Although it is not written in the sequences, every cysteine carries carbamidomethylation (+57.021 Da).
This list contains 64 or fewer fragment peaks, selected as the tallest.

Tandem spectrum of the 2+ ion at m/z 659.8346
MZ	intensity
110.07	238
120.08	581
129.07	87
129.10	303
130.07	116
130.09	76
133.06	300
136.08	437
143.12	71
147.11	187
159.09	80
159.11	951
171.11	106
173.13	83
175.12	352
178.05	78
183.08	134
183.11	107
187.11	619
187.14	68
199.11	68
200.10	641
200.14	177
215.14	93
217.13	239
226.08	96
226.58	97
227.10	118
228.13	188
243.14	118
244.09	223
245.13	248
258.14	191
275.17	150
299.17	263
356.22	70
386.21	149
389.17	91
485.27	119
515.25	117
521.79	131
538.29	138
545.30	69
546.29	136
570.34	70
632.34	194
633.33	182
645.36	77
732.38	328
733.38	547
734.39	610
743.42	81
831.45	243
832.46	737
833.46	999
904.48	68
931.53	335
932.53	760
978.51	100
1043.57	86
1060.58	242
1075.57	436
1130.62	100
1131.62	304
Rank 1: DQPFVSVFSHR
Conf.: high
Molecular formula: C60H87N17O17
Theoretical neutral mass: 1317.6466 Da
Precursor mass error: +6.1 ppm
Observed mass: 1317.655 Da
Order not shown by the fragments: D1-Q2, F8-H10
Fragment matches: 120.08 is immonium F | 1075.57 is y9 | 175.12 is y1 | 732.38 is y6 | 831.45 is y7 | 110.07 is immonium H | 244.09 is b2 | 538.29 is y9++ | 546.29 is y4 | 978.51 is y8 | 226.08 is b2-H2O | 645.36 is y5

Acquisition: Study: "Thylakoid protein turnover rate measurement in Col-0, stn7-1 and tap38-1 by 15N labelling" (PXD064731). The sample comes from Arabidopsis thaliana. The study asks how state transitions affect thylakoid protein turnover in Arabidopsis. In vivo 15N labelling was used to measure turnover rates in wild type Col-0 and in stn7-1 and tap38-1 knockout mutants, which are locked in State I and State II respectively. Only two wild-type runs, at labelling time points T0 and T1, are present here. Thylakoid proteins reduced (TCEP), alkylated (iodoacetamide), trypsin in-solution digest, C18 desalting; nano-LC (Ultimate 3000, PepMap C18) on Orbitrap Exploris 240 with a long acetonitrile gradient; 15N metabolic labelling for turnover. The sample: strain: Col-0; genotype: wild type; treatment: 15N metabolic labelling. The proteins were cleaved with trypsin. Note that the data were acquired on Orbitrap Exploris 240 with HCD fragmentation.